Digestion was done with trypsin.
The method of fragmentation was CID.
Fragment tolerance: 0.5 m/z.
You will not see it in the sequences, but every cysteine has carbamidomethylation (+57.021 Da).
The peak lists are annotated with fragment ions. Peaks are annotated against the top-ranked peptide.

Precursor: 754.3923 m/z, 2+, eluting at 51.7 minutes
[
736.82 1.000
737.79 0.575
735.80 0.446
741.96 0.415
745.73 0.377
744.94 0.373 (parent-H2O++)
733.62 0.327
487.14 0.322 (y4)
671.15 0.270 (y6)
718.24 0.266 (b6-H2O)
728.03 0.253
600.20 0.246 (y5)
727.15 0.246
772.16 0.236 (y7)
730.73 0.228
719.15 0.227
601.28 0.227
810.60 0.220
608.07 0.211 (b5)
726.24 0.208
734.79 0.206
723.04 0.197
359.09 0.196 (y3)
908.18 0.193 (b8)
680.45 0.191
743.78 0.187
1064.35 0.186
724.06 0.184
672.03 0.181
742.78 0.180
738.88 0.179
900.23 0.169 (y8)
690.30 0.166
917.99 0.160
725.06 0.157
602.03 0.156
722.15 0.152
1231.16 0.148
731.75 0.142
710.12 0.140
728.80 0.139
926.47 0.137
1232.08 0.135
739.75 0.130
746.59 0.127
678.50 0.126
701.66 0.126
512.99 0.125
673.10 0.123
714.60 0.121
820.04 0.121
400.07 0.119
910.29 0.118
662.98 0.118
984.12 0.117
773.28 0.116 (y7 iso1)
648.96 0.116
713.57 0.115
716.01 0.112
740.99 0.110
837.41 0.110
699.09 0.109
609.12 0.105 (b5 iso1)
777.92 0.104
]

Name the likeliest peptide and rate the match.
LYDTDQTALQALR (secure)

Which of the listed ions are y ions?
y3, y4, y5, y6, y7 and y8.

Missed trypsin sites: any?
Missed sites: 0.